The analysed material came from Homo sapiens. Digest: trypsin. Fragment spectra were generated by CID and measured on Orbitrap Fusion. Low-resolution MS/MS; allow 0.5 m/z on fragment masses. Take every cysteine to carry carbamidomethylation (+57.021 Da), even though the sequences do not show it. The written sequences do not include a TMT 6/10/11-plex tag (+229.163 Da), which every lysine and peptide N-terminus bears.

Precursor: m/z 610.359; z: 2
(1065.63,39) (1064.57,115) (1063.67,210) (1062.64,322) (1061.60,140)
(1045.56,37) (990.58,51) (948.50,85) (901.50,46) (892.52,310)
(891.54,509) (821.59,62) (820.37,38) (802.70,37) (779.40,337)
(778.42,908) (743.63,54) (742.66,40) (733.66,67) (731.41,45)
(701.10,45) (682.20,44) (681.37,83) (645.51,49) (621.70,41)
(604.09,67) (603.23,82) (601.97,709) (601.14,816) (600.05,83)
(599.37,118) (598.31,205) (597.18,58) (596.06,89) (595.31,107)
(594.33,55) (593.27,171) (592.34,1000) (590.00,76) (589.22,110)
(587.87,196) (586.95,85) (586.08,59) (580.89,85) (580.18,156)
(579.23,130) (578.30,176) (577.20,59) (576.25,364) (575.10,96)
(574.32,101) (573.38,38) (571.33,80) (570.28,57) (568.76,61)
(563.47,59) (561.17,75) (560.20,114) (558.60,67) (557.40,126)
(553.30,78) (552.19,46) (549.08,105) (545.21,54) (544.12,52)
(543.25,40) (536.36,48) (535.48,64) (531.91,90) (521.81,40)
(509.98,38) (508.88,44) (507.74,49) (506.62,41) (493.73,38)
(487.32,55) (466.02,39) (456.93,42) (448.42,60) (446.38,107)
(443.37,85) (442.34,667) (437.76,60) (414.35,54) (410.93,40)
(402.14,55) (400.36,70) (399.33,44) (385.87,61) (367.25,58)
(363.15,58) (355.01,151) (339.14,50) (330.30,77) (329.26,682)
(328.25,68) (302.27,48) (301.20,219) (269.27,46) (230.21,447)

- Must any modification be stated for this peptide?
  No modifications to list.

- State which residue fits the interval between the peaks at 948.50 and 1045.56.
  Gap: 97.06 | Match: proline (P) | Residue mass: 97.05

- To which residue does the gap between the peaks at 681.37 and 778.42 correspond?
  For a gap of 97.05, the match is proline (P), with residue mass 97.05.

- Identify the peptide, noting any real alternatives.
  {"VLPGHSAGPR": "almost certain, 99%"}

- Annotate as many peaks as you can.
  y4	400.36
y5	487.32
y7	681.37
y8	778.42
y9	891.54
b2	442.34
b8	948.50
b9	1045.56
a1	301.20
a2	414.35
y3 or b1	329.26
y9++ or b7++	446.38
p-H2O++	601.14
b2 isotope	443.37
y7 isotope	682.20
y8 isotope	779.40
y9 isotope	892.52

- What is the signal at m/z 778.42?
  At m/z 778.42: y8, corresponding to the last 8 residues (PGHSAGPR), charge 1+.

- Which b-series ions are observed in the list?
  b2, b8 and b9.